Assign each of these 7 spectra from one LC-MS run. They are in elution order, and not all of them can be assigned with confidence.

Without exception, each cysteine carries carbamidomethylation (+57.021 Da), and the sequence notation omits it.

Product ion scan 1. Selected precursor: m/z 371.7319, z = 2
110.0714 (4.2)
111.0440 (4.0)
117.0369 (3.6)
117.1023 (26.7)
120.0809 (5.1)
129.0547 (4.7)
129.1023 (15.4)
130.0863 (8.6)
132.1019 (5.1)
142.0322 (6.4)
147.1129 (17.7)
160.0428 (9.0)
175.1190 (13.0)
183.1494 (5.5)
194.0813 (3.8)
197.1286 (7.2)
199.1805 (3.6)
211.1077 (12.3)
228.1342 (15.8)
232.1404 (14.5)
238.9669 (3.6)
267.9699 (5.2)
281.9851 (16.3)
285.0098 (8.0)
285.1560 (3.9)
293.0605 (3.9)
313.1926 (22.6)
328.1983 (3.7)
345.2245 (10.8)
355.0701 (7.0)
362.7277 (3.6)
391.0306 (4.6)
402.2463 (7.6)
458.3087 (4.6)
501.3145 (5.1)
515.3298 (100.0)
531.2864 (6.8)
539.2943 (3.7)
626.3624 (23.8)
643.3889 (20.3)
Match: VQGLLGR
Confidence: high, 99%
Labelled peaks: 175.1190 -> y1, 232.1404 -> y2, 345.2245 -> y3, 458.3087 -> y4, 515.3298 -> y5, 643.3889 -> y6, 228.1342 -> b2, 285.1560 -> b3, 328.1983 -> y3-NH3, 626.3624 -> y6-NH3, 211.1077 -> b2-NH3, 362.7277 -> prec-H2O^2

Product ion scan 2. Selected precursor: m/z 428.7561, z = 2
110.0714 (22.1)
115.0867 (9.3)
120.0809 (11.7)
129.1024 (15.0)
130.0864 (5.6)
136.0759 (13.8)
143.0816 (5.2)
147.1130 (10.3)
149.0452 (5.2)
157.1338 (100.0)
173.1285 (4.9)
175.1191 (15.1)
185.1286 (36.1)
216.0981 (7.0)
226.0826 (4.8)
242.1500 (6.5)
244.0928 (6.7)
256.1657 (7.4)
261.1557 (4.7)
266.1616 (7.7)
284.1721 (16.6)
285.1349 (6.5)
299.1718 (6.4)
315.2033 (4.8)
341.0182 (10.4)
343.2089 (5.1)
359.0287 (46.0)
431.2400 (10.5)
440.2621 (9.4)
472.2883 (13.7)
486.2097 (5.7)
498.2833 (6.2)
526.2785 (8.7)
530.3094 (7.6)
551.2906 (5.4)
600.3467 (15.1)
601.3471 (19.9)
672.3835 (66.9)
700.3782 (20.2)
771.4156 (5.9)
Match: AIAAVFHK
Confidence: high, 99%
Labelled peaks: 147.1130 -> y1, 284.1721 -> y2, 431.2400 -> y3, 530.3094 -> y4, 601.3471 -> y5, 672.3835 -> y6, 185.1286 -> b2, 256.1657 -> b3, 129.1024 -> y1-H2O, 130.0864 -> y1-NH3, 266.1616 -> y2-H2O, 157.1338 -> a2, 115.0867 -> int. AA-CO, 143.0816 -> int. AA, 242.1500 -> int. AAV, 285.1349 -> int. FH, 110.0714 -> H immonium, 120.0809 -> F immonium
Another precursor seems to contribute: VGGYHAPYPPAR/3 at m/z 428.89, with 175.1191 -> y1, 343.2089 -> y3, 440.2621 -> y4, 700.3782 -> y6, 771.4156 -> y7

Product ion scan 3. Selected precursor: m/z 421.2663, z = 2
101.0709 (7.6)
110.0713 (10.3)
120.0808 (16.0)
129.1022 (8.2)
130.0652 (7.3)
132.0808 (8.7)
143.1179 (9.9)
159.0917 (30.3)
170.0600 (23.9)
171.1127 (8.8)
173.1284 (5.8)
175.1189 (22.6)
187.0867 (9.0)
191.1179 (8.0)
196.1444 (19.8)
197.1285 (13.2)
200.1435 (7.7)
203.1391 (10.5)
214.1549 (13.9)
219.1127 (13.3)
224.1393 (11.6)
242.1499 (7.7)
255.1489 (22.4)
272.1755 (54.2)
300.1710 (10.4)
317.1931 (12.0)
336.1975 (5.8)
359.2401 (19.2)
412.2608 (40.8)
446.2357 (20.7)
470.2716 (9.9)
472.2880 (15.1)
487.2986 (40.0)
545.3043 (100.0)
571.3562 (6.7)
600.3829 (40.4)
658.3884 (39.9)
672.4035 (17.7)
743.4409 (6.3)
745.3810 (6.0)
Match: QLIQALR
Confidence: fairly high, 90%
Labelled peaks: 175.1189 -> y1, 359.2401 -> y3, 487.2986 -> y4, 600.3829 -> y5, 242.1499 -> b2, 470.2716 -> y4-NH3, 224.1393 -> b2-H2O, 101.0709 -> a1, 214.1549 -> a2, 412.2608 -> prec-H2O^2

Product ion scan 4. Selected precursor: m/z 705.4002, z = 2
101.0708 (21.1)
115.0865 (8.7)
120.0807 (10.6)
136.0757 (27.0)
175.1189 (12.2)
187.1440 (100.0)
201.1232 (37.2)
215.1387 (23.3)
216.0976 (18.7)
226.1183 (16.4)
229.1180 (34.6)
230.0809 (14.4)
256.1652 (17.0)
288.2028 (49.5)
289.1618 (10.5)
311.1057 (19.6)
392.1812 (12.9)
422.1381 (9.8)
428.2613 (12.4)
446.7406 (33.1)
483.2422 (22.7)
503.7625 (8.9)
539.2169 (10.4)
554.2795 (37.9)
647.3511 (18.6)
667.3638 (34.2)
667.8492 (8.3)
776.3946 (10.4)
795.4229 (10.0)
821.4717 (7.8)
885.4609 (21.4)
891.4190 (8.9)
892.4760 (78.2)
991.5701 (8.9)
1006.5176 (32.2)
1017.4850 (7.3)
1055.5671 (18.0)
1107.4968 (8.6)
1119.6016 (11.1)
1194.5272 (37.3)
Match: VGVVGIGGLGHM(+15.99)GIK
Confidence: low, 60%
Labelled peaks: 885.4609 -> y9, 1055.5671 -> y11, 256.1652 -> b3, 991.5701 -> y11-CH4SO, 647.3511 -> y14-NH3^2
Another precursor seems to contribute: VEYM(+15.99)LQSQINPQLAGHGGR/3 at m/z 705.35, with 175.1189 -> y1, 229.1180 -> b2, 289.1618 -> y3, 392.1812 -> b3, 483.2422 -> y5, 539.2169 -> b4, 554.2795 -> y6, 667.3638 -> y7, 795.4229 -> y8, 892.4760 -> y9, 1006.5176 -> y10, 1119.6016 -> y11

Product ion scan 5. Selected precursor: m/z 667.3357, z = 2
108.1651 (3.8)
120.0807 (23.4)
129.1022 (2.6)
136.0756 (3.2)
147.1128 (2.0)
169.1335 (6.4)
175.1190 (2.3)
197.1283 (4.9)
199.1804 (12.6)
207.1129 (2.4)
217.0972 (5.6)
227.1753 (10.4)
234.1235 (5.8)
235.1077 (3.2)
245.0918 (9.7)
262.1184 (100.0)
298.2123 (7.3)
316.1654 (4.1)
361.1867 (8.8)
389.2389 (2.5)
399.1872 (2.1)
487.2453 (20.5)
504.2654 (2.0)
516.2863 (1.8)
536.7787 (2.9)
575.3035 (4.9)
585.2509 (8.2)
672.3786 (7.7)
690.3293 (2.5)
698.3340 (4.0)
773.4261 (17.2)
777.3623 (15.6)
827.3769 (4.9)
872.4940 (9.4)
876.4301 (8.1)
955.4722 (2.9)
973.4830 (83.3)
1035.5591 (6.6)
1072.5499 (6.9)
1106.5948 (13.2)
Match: FNVPVSDADIEK
Confidence: high, 99%
Labelled peaks: 147.1128 -> y1, 389.2389 -> y3, 504.2654 -> y4, 575.3035 -> y5, 690.3293 -> y6, 777.3623 -> y7, 876.4301 -> y8, 973.4830 -> y9, 487.2453 -> y9^2, 1072.5499 -> y10, 536.7787 -> y10^2, 262.1184 -> b2, 361.1867 -> b3, 129.1022 -> y1-H2O, 955.4722 -> y9-H2O, 245.0918 -> b2-NH3, 234.1235 -> a2, 169.1335 -> int. VP-CO, 197.1283 -> int. VP, 399.1872 -> int. PVSD, 585.2509 -> int. PVSDAD, 120.0807 -> F immonium
Another precursor seems to contribute: LIAYVTGVQNVR/2 at m/z 666.89, with 175.1190 -> y1, 227.1753 -> b2, 298.2123 -> b3, 516.2863 -> y4, 672.3786 -> y6, 773.4261 -> y7, 872.4940 -> y8, 1035.5591 -> y9, 1106.5948 -> y10

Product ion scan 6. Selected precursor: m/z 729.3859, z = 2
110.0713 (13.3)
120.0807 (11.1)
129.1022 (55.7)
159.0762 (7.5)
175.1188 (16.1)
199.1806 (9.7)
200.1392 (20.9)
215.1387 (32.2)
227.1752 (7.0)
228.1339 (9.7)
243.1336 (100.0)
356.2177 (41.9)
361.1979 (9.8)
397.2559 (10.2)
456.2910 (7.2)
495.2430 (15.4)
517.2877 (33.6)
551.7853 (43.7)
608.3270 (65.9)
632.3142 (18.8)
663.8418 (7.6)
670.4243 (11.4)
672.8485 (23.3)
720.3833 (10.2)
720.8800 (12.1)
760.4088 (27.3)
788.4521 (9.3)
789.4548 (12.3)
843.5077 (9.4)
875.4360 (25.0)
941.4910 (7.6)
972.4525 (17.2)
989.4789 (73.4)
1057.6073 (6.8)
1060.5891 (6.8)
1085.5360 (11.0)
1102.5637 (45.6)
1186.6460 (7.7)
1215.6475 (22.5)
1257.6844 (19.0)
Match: LEILNDKDGVWR
Confidence: fairly high, 90%
Labelled peaks: 175.1188 -> y1, 361.1979 -> y2, 517.2877 -> y4, 632.3142 -> y5, 760.4088 -> y6, 875.4360 -> y7, 989.4789 -> y8, 495.2430 -> y8^2, 1102.5637 -> y9, 551.7853 -> y9^2, 1215.6475 -> y10, 608.3270 -> y10^2, 672.8485 -> y11^2, 243.1336 -> b2, 356.2177 -> b3, 941.4910 -> b8, 972.4525 -> y8-NH3, 1085.5360 -> y9-NH3, 663.8418 -> y11-H2O^2, 215.1387 -> a2, 720.3833 -> prec-H2O^2, 720.8800 -> prec-NH3^2, 199.1806 -> int. IL-CO, 200.1392 -> int. LN-CO, 227.1752 -> int. IL, 228.1339 -> int. LN

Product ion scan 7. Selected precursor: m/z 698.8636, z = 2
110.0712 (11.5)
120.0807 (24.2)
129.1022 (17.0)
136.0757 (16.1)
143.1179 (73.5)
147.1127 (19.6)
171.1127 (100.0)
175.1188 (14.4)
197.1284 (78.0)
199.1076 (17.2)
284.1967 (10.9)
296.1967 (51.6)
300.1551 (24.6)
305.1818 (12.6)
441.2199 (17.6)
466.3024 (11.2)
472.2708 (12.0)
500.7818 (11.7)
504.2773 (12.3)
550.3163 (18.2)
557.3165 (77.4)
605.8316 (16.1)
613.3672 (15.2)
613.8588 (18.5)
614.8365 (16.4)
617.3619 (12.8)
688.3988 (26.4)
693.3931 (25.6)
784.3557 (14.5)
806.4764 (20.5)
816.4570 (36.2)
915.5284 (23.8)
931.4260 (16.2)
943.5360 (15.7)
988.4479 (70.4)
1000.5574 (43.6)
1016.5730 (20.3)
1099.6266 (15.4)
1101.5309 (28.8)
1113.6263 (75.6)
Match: GYTDAYLPIVER
Confidence: low, 60%
Labelled peaks: 175.1188 -> y1, 613.3672 -> y5, 784.3557 -> b7, 943.5360 -> y8-NH3, 472.2708 -> y8-NH3^2, 136.0757 -> Y immonium

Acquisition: The enzyme used for digestion was trypsin. Instrument: Orbitrap Exploris 480; fragmentation: HCD.